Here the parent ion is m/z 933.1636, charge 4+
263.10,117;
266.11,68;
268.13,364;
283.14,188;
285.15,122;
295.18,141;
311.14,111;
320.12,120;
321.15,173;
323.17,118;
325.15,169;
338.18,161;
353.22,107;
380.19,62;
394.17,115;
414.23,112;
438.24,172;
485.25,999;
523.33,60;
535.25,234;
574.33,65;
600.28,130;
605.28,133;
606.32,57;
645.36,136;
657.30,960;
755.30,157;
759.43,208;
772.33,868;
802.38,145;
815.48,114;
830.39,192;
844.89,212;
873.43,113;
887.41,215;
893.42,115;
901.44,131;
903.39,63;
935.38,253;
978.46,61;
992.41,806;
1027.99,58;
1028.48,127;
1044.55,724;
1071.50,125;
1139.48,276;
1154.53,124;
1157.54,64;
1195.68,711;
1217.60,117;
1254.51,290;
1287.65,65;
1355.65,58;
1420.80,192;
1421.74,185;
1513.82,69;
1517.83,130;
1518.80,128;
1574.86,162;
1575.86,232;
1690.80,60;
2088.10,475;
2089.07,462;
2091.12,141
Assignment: GPQGHQGPAGP(ox)PGPP(ox)GPP(ox)GPP(ox)GVSGGGYDFGYDGDFYR (prob. 0.30); alternatively GPQGHQGPAGPP(ox)GPPGP(ox)P(ox)GPP(ox)GVSGGGYDFGYDGDFYR (prob. 0.30)
The peaks do not settle the modification site.
Measured neutral mass: 3728.625 Da
Matched peaks under the best match: 263.10 [internal DF], 266.11 [b3-NH3], 268.13 [internal GP(ox)P], 283.14 [b3], 320.12 [internal DFG], 321.15 [y2-NH3], 325.15 [internal GP(ox)PG], 338.18 [y2], 485.25 [y3], 535.25 [internal P(ox)PGPP(ox)G], 600.28 [y4], 605.28 [b6], 657.30 [y5], 755.30 [y6-NH3], 772.33 [y6], 830.39 [b9], 844.89 [b19^2], 887.41 [b10], 893.42 [b20^2], 935.38 [y7], 978.46 [b22^2], 992.41 [y8], 1027.99 [b23^2], 1071.50 [b24^2], 1139.48 [y9], 1154.53 [b13], 1254.51 [y10]

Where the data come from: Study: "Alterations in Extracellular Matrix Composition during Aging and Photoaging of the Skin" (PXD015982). Source species: Homo sapiens. The sample: material: skin, inner arm (sun-protected); extract: insoluble ECM fraction (CNBr digest). For digestion, trypsin was used. Measured on LTQ Orbitrap Velos.